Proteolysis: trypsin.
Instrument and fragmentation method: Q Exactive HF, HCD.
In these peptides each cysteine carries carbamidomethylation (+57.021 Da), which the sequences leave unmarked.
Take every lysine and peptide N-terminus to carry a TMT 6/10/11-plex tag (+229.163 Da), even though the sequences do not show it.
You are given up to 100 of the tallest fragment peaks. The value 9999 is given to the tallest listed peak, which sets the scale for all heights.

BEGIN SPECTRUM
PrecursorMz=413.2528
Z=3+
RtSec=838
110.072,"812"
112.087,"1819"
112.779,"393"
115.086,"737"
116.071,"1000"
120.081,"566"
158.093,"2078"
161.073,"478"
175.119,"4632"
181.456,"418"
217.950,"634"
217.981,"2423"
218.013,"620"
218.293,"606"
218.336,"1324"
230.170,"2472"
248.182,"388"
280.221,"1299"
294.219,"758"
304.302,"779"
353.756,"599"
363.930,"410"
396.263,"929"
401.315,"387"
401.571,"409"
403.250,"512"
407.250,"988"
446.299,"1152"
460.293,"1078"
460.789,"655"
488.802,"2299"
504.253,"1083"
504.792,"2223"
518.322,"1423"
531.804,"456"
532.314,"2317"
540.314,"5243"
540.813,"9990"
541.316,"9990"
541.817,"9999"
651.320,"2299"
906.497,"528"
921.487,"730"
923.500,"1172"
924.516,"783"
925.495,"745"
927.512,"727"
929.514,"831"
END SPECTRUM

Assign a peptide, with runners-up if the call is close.
KFGQGSR
Probability correct: 0.99

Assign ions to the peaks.
| m/z | ion |
|---|---|
| 112.087 | immonium R-NH3 |
| 120.081 | immonium F |
| 158.093 | y1-NH3 |
| 175.119 | y1 |
| 230.170 | intact tag |
| 294.219 | b1²⁺ |
| 396.263 | b3²⁺ |
| 407.250 | parent-H2O³⁺ |
| 460.293 | b4²⁺ |
| 488.802 | b5²⁺ |
| 504.253 | y5 |
| 532.314 | b6²⁺ |
| 651.320 | y6 |

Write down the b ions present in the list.
b1, b3, b4, b5 and b6.

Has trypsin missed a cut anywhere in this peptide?
After K1; 1 in total.

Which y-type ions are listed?
y1, y5 and y6.

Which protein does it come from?
Small ribosomal subunit protein uS14 (Rps29, P62275), residues 13 to 19 (other genes whose proteins hold it: 1).